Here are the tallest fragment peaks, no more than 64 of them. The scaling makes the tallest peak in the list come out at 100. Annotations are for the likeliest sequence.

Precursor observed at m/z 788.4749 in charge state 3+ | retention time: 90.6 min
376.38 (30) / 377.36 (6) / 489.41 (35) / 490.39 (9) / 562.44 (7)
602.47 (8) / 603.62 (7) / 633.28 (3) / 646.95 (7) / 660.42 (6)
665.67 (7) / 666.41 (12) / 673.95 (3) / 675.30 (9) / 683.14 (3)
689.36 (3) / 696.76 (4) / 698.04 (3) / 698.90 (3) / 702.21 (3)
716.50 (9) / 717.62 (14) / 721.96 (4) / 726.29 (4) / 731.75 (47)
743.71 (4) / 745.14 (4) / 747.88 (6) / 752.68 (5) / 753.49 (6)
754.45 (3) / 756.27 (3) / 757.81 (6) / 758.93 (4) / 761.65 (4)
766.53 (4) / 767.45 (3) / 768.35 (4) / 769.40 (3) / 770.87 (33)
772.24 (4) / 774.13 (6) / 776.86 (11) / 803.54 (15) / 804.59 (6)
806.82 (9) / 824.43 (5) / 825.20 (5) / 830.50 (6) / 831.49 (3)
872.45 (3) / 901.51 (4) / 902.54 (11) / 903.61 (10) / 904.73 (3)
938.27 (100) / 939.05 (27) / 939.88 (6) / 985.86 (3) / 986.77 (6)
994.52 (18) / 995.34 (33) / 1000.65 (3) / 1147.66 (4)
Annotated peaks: 376.38 y1 +K[TMT6plex], 489.41 y2 +L, 602.47 y3 +L, 716.50 y4 +N, 803.54 y5 +S, 902.54 y6 +V, 660.42 b4, 717.62 b5 +G, 830.50 b6 +L, 1000.65 b8 +GL, 1147.66 b9 +M[Oxidation], 675.30 b12++ +GSG, 731.75 b13++ +I, 938.27 b17++, 994.52 b18++ +L, 377.36 y1 iso1, 490.39 y2 iso1, 804.59 y5 iso1, 831.49 b6 iso1
First choice: [TMT6plex]-IGFLGLGLM[Oxidation]GSGIVSNLLK[TMT6plex]
Est. probability: 99%
Mods: a TMT 6/10/11-plex tag on the N-terminus, oxidation on M9 and a TMT 6/10/11-plex tag on K19
Chemical formula: C103[13C]8H189N23[15N]2O28S
Calculated mass: 2362.4064 Da
Precursor error: -1.5 ppm
Share of listed intensity explained: 53%
Bond coverage: 12 of 18
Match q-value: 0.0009
Species: Mus musculus
Measured neutral mass: 2362.403 Da

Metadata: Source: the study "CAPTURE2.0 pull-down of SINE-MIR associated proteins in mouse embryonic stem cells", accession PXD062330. Sample organism: Mus musculus. Enzyme: trypsin. Instrument: Orbitrap Eclipse (fragmentation by CID). Fragment masses are of low resolution, good to about 0.5 m/z.